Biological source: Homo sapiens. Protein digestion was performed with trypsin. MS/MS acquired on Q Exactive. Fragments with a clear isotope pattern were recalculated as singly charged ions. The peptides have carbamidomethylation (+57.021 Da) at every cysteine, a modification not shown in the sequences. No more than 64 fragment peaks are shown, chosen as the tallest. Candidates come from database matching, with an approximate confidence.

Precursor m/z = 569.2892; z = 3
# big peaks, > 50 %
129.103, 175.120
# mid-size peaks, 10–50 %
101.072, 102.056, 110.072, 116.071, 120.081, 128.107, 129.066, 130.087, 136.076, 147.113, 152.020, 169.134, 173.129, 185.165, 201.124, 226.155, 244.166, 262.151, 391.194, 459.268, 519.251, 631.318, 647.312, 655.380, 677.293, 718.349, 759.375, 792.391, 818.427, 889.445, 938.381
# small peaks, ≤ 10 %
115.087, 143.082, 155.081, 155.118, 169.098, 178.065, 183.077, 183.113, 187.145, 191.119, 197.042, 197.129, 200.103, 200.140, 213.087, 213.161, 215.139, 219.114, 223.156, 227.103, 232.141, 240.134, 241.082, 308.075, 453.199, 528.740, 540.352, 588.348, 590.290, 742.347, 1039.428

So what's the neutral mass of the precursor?
1704.846 Da = 3 × (m/z − 1.00728).

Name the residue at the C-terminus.
Residue: arginine (R).

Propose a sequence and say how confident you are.
LVSHPEEPVAGAQTDR, probability 99%

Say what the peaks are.
Q immonium = 101.072, E immonium = 102.056, H immonium = 110.072, y1 = 175.120, a2 = 185.165, int. AGA = 200.103, b2 = 213.161, y3 = 391.194, int. PEEP = 453.199, y4 = 519.251, y5 = 590.290, y6 = 647.312, y7 = 718.349, b7 = 792.391, b8 = 889.445